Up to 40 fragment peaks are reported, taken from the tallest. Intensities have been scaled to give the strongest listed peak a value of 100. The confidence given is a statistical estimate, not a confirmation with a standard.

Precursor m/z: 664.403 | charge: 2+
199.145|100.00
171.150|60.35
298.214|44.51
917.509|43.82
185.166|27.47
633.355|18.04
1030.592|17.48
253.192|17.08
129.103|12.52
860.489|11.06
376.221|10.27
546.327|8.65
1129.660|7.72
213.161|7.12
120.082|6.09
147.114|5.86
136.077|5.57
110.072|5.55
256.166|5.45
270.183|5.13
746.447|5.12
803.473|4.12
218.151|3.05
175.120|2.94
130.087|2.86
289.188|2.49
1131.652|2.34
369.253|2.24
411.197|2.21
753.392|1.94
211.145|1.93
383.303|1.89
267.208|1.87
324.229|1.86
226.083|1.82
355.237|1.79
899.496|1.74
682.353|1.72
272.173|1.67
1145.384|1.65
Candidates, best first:
* VVVIGGGISGLSAAK (almost certain, 99%)
PTMs: none
Molecular formula: C59H106N16O18
Intensity explained: 85%
Bonds covered: 11 of 14
Protein match: Amine oxidase [flavin-containing] A (MAOA, P21397)
Position in protein: 16-30
Protein's organism: Homo sapiens
Precursor neutral mass: 1326.791 Da
Residues whose order the peaks leave open: G10-L11
Peaks accounted for:
199.145|100.00 b2
171.150|60.35 a2
298.214|44.51 b3
917.509|43.82 y11
185.166|27.47 internal VI-CO
633.355|18.04 y7
1030.592|17.48 y12
253.192|17.08 none
129.103|12.52 y1-H2O
860.489|11.06 y10
376.221|10.27 y4
546.327|8.65 y6
1129.660|7.72 y13
213.161|7.12 internal VI
120.082|6.09 none
147.114|5.86 y1
136.077|5.57 none
110.072|5.55 none
256.166|5.45 none
270.183|5.13 internal VIG
746.447|5.12 y8
803.473|4.12 none
218.151|3.05 y2
175.120|2.94 none
130.087|2.86 y1-NH3
289.188|2.49 y3
1131.652|2.34 none
369.253|2.24 internal VVIG
411.197|2.21 none
753.392|1.94 none
211.145|1.93 none
383.303|1.89 none
267.208|1.87 none
324.229|1.86 none
226.083|1.82 none
355.237|1.79 none
899.496|1.74 y11-H2O
682.353|1.72 none
272.173|1.67 none
1145.384|1.65 none

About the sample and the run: Organism: Homo sapiens. The method of fragmentation was HCD.